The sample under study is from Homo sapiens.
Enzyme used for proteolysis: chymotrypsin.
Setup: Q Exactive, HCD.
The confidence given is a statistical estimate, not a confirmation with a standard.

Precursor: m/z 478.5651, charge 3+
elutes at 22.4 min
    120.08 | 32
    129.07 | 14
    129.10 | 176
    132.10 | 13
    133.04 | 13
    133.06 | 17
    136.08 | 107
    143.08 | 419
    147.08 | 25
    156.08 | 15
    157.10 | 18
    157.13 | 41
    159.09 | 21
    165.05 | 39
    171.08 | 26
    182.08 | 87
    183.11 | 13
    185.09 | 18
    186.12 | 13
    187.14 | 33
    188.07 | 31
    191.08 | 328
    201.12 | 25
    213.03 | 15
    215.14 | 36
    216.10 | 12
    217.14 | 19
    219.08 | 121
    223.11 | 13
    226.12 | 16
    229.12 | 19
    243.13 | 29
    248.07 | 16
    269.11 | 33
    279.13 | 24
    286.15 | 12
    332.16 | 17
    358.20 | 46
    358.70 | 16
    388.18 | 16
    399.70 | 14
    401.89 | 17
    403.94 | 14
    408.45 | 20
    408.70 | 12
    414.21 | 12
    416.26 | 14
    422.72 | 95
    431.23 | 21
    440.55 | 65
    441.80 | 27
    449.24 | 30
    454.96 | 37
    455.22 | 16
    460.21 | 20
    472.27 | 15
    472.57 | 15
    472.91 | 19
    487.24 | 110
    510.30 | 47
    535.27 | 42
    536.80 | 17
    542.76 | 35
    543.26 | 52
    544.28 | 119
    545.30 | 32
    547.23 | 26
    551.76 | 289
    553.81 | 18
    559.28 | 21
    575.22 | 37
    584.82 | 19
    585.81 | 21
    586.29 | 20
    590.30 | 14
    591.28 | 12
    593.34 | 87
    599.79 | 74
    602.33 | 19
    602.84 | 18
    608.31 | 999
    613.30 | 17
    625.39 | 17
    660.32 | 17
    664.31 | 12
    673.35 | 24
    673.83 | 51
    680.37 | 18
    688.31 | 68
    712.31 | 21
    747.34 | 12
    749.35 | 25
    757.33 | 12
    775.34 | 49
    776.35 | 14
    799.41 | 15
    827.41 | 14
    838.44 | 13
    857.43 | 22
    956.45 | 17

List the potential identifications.
1) SMLEEERQQRQ: 0.99

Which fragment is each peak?
147.08,y1
431.23,y3
358.20,y5(2+)
422.72,y6(2+)
487.24,y7(2+)
551.76,y8(2+)
608.31,y9(2+)
673.83,y10(2+)
219.08,b2
332.16,b3
129.07,y1-H2O
286.15,y2-NH3
414.21,y3-NH3
827.41,y6-NH3
956.45,y7-NH3
542.76,y8-H2O(2+)
543.26,y8-NH3(2+)
599.79,y9-NH3(2+)
191.08,a2
215.14,int LE-CO
243.13,int LE

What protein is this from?
Large ribosomal subunit protein uL23m (MRPL23, Q16540), residues 128 to 138.